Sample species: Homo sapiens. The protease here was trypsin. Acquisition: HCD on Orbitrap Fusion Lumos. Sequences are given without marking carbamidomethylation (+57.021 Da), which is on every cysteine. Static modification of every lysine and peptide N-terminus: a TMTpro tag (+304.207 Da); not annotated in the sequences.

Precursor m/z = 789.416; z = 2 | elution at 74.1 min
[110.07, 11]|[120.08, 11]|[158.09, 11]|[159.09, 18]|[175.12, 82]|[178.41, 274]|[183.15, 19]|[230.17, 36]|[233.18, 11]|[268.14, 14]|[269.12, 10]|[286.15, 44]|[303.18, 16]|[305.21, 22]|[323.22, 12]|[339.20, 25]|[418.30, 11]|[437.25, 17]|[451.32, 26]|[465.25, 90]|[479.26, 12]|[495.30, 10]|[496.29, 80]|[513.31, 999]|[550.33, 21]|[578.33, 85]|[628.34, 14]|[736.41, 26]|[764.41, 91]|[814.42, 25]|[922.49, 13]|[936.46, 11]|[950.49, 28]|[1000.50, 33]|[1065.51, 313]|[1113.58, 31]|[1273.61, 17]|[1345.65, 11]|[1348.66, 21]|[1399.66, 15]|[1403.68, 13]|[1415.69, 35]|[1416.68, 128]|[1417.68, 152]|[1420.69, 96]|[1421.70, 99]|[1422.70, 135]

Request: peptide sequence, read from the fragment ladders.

Charge 2+ and m/z 789.416 put the neutral mass of the precursor at 1576.817 Da.

y series, C-terminal residue first, counted from water plus a proton (19.018):
y1 175.12: +156.10 = R
y2 303.18: +128.06 = Q
y4 513.31: +210.13 = possibly L/I + P (order not shown)
y5 628.34: +115.03 = D
y6 814.42: +186.08 = W
y7 1000.50: +186.08 = W
y8 1113.58: +113.08 = L/I
Final y -> MH+: 464.24 = C(+57.02) with the terminal +304.21

b series from the N-terminal end, starting value H+ (1.007):
b1 465.25: +464.24 = C(+57.02) with the terminal +304.21
b2 578.33: +113.08 = L/I
b3 764.41: +186.08 = W
b4 950.49: +186.08 = W
b5 1065.51: +115.02 = D

Combined: CLWWD{210.13}QR. These steps give only the mass of each gap. L = Leu or Ile.

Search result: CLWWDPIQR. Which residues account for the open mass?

The gap of 210.13 is PI, calculated 210.137.
The peptide's calculated mass is 1576.815 Da.

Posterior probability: 0.99
Ions assigned:
y1-NH3	158.09
immonium W	159.09
y1	175.12
y2-NH3	286.15
y2	303.18
tag ion	305.21
internal PIQ	339.20
a1	437.25
b1	465.25
y4-H2O	495.30
y4-NH3	496.29
y4	513.31
a2	550.33
b2	578.33
y5	628.34
a3	736.41
b3	764.41
y6	814.42
a4	922.49
b4	950.49
y7	1000.50
b5	1065.51
y8	1113.58